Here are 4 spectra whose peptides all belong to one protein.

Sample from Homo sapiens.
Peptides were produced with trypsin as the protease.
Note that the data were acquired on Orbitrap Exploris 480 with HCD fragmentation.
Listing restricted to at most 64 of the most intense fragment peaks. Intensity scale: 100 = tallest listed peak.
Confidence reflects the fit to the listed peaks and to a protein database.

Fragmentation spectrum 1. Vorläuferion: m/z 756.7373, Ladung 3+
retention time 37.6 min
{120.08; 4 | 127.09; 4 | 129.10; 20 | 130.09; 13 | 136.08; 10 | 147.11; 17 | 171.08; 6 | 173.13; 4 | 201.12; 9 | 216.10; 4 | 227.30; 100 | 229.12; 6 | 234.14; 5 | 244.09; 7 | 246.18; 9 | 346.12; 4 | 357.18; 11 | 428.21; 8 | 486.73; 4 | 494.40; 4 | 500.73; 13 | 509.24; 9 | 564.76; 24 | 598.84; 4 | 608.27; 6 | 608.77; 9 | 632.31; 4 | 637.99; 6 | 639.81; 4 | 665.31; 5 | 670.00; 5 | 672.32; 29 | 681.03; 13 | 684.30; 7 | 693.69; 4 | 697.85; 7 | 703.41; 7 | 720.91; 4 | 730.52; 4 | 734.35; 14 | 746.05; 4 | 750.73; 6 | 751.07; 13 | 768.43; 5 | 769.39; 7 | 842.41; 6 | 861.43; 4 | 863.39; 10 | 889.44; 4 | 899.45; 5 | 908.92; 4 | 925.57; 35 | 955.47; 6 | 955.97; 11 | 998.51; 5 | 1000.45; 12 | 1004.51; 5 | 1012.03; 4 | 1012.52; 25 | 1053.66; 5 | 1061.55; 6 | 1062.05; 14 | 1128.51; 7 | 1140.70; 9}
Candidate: VESRFDEHQSKPEILNLVK
Estimated confidence: 99%
Fragment assignments: 120.08 = imm. F, 129.10 = y1-H2O, 130.09 = y1-NH3, 147.11 = y1, 201.12 = a2, 216.10 = internal QS, 229.12 = b2, 246.18 = y2, 500.73 = b8 2+, 564.76 = b9 2+, 608.27 = b10 2+, 672.32 = b11 2+, 703.41 = y12 2+, 734.35 = b6, 750.73 = precursor-H2O 3+, 751.07 = precursor-NH3 3+, 863.39 = b7, 889.44 = b15-H2O 2+, 925.57 = y8, 955.47 = b16 2+, 955.97 = b16 2+ isotope, 1000.45 = b8, 1053.66 = y9, 1061.55 = b18 2+, 1062.05 = b18 2+ isotope, 1128.51 = b9, 1140.70 = y10

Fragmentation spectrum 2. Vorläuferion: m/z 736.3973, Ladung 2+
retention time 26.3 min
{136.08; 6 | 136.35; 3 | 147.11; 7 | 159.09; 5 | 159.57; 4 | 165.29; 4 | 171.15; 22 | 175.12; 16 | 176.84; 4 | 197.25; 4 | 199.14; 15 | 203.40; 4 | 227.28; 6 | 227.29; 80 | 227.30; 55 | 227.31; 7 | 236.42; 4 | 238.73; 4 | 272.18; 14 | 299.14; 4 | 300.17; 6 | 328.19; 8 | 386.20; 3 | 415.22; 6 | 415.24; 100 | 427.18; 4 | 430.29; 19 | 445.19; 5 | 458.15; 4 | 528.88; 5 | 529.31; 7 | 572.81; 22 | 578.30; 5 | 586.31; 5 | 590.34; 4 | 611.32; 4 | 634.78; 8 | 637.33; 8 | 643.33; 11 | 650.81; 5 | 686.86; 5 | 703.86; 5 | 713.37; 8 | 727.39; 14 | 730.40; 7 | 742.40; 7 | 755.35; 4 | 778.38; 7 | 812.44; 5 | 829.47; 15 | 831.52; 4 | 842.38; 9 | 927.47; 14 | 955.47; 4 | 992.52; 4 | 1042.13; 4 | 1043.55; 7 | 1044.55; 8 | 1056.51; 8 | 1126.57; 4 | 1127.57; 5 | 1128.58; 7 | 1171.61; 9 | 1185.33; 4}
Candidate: VVESLDVGQDRVR
Estimated confidence: 99%
Fragment assignments: 171.15 = a2, 175.12 = y1, 199.14 = b2, 328.19 = b3, 415.22 = b4, 415.24 = y7 2+, 430.29 = y3, 445.19 = internal ESLD, 572.81 = y10 2+, 637.33 = y11 2+, 643.33 = b6, 686.86 = y12 2+, 713.37 = y6-NH3, 727.39 = precursor-H2O 2+, 730.40 = y6, 742.40 = b7, 812.44 = y7-NH3, 829.47 = y7

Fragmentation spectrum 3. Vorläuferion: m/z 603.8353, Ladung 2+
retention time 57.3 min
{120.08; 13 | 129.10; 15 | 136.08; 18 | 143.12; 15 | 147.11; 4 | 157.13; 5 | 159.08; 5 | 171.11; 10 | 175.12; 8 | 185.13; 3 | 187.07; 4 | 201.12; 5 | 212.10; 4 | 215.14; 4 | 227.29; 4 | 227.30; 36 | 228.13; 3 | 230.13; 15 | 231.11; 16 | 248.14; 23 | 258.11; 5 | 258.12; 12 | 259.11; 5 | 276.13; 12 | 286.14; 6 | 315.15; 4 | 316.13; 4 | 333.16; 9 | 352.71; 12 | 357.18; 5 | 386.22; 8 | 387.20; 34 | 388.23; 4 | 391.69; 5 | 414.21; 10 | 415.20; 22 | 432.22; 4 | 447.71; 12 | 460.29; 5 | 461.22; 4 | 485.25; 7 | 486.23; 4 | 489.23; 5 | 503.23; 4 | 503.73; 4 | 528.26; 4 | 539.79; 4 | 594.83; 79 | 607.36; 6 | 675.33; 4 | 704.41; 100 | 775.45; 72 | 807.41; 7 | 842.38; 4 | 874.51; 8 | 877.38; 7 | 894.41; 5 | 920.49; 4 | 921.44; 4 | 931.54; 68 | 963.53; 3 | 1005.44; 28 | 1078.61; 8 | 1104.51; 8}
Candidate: QFGVAPFTIAR
Estimated confidence: 99%
Fragment assignments: 120.08 = imm. F, 157.13 = internal IA-CO, 175.12 = y1, 185.13 = internal IA, 215.14 = internal TI, 228.13 = internal GVA, 248.14 = a2, 258.12 = b2-H2O, 259.11 = b2-NH3, 276.13 = b2, 315.15 = b3-H2O, 316.13 = b3-NH3, 333.16 = b3, 352.71 = y6 2+, 388.23 = y7 2+, 414.21 = b4-H2O, 415.20 = b4-NH3, 432.22 = b4, 460.29 = y4, 485.25 = b5-H2O, 486.23 = b5-NH3, 594.83 = precursor-H2O 2+, 607.36 = y5, 704.41 = y6, 775.45 = y7, 874.51 = y8, 931.54 = y9
Probably mixed in: VADALTNAVAHVDDM(+15.99)PNALSALSDLHAHK (5+, m/z 603.30): 147.11 = y1, 171.11 = b2, 286.14 = b3, 357.18 = b4, 807.41 = y7, 920.49 = y8

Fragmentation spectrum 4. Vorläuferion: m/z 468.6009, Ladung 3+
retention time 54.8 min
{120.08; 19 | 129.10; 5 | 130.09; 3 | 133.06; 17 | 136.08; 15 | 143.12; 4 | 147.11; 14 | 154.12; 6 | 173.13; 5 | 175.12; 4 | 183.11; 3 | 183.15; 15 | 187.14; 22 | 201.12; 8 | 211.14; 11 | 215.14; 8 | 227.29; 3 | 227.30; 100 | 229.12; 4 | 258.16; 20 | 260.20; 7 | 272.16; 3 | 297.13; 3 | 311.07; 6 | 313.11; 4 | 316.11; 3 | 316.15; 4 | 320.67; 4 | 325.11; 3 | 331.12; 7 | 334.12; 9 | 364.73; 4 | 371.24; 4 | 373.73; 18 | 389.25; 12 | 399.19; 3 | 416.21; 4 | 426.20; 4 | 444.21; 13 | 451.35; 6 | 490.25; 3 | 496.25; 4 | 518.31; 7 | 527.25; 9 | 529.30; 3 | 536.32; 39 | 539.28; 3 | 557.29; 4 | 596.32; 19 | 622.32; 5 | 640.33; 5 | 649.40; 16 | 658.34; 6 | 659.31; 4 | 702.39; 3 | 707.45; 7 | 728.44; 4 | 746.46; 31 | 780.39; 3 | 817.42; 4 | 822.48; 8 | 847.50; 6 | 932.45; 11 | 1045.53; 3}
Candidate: LSDAGITPLFLTR
Estimated confidence: 99%
Fragment assignments: 120.08 = imm. F, 173.13 = a2, 175.12 = y1, 183.11 = b2-H2O, 201.12 = b2, 258.16 = y2-H2O, 272.16 = internal GIT, 316.15 = b3, 331.12 = internal SDAG, 364.73 = y6-H2O 2+, 371.24 = y3-H2O, 373.73 = y6 2+, 389.25 = y3, 416.21 = a5, 426.20 = b5-H2O, 444.21 = b5, 518.31 = y4-H2O, 529.30 = a6, 536.32 = y4, 539.28 = b6-H2O, 557.29 = b6, 640.33 = b7-H2O, 649.40 = y5, 658.34 = b7, 702.39 = precursor 2+, 728.44 = y6-H2O, 746.46 = y6, 847.50 = y7

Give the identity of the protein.
Collagen alpha-3(VI) chain (COL6A3, P12111).